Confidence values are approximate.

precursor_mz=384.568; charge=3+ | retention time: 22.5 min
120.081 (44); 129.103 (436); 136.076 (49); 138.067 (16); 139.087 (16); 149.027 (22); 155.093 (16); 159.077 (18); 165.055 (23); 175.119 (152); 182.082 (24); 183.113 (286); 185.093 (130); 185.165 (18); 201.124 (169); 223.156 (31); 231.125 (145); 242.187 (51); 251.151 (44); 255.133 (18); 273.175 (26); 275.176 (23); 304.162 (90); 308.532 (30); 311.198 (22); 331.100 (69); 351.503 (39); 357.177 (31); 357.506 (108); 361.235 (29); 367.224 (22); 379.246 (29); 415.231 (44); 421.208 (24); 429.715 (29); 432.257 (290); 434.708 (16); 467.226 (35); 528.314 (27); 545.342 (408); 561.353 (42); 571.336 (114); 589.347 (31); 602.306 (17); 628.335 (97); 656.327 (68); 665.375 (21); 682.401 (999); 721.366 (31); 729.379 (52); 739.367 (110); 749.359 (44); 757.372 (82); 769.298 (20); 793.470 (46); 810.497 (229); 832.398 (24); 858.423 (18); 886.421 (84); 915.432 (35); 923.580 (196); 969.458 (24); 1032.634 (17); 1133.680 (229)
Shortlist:
1. EVLKHLKER (confidence 0.99)
Theoretical neutral mass: 1150.6822 Da
Backbone bonds with an ion: 7 of 8
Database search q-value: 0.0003
Precursor neutral mass: 1150.682 Da
Stretches of unproven order: E1-V2
Peaks accounted for: y5 682.401, y4 545.342, y3 432.257, y6 810.497, y7 923.580, a2 201.124, y1 175.119, y2 304.162, internal LK 242.187, y6-NH3 793.470, internal HL 251.151, y3-NH3 415.231, b5-H2O 589.347, internal HL-CO 223.156, y7^3 308.532, internal LKH 379.246, y4-NH3 528.314, y4^2 273.175, y5-NH3 665.375

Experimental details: Material from Homo sapiens was analysed. Sample conditions: material: lung tumor tissue; clinical group: non-small cell lung carcinoma; extract: MHC class I immunoprecipitation (W6/32), eluted peptides. Take into account that no protease digestion was applied to these peptides. Spectra were acquired on orbitrap.